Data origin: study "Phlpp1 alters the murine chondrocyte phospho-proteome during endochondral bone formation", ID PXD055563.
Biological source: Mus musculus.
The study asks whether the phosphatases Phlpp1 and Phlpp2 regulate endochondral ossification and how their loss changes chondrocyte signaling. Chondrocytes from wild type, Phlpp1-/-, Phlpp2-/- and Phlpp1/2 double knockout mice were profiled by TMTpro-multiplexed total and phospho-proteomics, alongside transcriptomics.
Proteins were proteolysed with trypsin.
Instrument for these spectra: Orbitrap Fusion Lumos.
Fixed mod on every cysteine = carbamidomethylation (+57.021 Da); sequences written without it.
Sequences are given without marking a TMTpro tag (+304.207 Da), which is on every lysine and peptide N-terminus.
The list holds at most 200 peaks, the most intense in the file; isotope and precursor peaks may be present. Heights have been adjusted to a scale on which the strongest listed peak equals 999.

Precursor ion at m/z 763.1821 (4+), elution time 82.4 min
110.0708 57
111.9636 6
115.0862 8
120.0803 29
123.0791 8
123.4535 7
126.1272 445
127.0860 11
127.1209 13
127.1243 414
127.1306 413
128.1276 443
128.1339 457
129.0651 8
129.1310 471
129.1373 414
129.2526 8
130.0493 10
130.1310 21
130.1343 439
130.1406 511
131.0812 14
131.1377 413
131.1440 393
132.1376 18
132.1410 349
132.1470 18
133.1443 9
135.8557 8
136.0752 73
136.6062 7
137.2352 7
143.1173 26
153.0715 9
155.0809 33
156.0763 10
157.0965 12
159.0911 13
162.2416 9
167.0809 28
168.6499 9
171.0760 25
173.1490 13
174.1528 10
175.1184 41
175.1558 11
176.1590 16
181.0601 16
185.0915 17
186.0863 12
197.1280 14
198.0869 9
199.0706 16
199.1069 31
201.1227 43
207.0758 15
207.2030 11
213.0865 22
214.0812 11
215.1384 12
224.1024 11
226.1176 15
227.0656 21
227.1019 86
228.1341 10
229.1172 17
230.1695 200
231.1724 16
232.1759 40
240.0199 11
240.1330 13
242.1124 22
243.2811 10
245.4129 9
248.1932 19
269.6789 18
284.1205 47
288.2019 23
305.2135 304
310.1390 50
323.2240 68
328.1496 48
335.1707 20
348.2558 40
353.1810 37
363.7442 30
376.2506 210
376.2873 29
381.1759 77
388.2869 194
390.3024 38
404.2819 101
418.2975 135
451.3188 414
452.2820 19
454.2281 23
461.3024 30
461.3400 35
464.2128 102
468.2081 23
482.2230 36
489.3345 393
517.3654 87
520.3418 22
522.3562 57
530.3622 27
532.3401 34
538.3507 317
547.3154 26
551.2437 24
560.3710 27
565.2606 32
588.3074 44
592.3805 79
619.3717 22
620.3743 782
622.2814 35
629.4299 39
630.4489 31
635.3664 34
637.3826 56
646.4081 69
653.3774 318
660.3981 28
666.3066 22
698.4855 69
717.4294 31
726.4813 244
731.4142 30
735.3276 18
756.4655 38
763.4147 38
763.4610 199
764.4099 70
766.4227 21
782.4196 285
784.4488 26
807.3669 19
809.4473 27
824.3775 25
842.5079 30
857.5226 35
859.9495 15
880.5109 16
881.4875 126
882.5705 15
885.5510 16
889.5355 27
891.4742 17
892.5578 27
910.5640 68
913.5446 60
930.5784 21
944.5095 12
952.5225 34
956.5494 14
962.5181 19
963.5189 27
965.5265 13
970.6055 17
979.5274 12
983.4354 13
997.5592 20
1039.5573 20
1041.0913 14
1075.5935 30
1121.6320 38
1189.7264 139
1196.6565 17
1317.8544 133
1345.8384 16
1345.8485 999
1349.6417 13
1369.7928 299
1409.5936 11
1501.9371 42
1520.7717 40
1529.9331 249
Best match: ALMPPVKPSPGPETSAVEDSK
Assignment confidence: confident, 99%
Mods: only the fixed ones
Calculated mass: 3048.6987 Da
Mass error: +0.2 ppm
Explained intensity: 75%
Bond coverage: 15 of 20
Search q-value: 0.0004
Source protein: Pleckstrin homology domain-containing family O member 2 (Plekho2, Q8K124)
Protein positions: 203-223
Taxon: Mus musculus
Peak assignments: reporter at 126.1272 | internal-PG-CO at 127.0860 | reporter at 127.1209 | reporter at 127.1243 | reporter at 127.1306 | reporter at 128.1276 | reporter at 128.1339 | reporter at 129.1310 | reporter at 129.1373 | reporter at 130.1310 | reporter at 130.1343 | reporter at 130.1406 | reporter at 131.1377 | reporter at 131.1440 | reporter at 132.1376 | reporter at 132.1410 | reporter at 132.1470 | reporter at 133.1443 | internal-PG at 155.0809 | internal-PS-CO at 157.0965 | internal-PS-H2O at 167.0809 | internal-PS at 185.0915 | internal-PV at 197.1280 | internal-PE-CO at 199.1069 | internal-VE-CO at 201.1227 | internal-SPG-H2O at 224.1024 | internal-PE at 227.1019 | internal-VE at 229.1172 | internal-SPG at 242.1124 | y2²⁺ at 269.6789 | whole tag at 305.2135 | internal-PET-H2O at 310.1390 | internal-PET at 328.1496 | a1 at 348.2558 | b1 at 376.2506 | internal-PGPE at 381.1759 | y1 at 451.3188 | a2 at 461.3400 | internal-PGPET at 482.2230 | b2 at 489.3345 | y2-H2O at 520.3418 | internal-KP at 530.3622 | y2 at 538.3507 | internal-PSPGPE at 565.2606 | a3 at 592.3805 | b3 at 620.3743 | internal-PVK at 629.4299 | y3-H2O at 635.3664 | y3 at 653.3774 | b4 at 717.4294 | internal-PPVK at 726.4813 | b9-H2O²⁺ at 756.4655 | y4-H2O at 764.4099 | y4 at 782.4196 | b11²⁺ at 842.5079 | y5 at 881.4875 | a6 at 885.5510 | internal-PPVKPS at 910.5640 | b6 at 913.5446 | y6 at 952.5225 | b14-NH3²⁺ at 997.5592 | y7 at 1039.5573 | a7 at 1317.8544 | b7 at 1345.8485 | a9 at 1501.9371 | y12 at 1520.7717 | b9 at 1529.9331